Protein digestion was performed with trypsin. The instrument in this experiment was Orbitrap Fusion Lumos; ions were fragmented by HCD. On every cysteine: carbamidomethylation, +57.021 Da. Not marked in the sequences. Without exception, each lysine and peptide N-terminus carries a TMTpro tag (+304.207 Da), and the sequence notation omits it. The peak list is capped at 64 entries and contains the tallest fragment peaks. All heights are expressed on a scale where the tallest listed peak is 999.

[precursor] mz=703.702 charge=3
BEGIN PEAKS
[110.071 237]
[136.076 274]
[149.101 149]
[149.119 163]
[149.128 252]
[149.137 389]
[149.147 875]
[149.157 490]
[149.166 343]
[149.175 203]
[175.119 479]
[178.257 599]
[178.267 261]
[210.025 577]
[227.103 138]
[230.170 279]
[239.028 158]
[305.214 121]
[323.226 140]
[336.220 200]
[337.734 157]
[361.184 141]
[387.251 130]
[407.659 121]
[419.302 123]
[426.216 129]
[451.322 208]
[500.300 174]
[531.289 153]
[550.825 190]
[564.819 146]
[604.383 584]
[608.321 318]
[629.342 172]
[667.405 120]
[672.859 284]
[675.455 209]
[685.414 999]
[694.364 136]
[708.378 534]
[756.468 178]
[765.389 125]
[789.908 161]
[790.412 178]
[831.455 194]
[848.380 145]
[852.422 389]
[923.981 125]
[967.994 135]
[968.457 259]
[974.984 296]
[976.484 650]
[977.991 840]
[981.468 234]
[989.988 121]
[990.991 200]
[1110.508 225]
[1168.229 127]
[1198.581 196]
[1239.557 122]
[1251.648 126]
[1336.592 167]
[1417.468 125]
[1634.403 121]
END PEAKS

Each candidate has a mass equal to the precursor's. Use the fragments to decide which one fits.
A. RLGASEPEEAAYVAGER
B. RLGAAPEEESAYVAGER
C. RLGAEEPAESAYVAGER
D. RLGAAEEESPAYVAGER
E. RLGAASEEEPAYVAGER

B; RLGAAPEEESAYVAGER.

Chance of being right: 99%
Interpreted peaks: y_1 175.119, y_3 361.184, y_5 531.289, y_7 765.389, y_8 852.422, y_9 981.468, y_10 1110.508, y_11 1239.557, y_12 1336.592, b_5 2+ 387.251, b_7 2+ 500.300, b_8 2+ 564.819, b_9 2+ 629.342, b_10 2+ 672.859, b_11 2+ 708.378, b_12 2+ 789.908, b_16 2+ 967.994, b_5-NH3 756.468, Imm-Y 136.076, cleaved tag 305.214, b_12 2+ isotope 790.412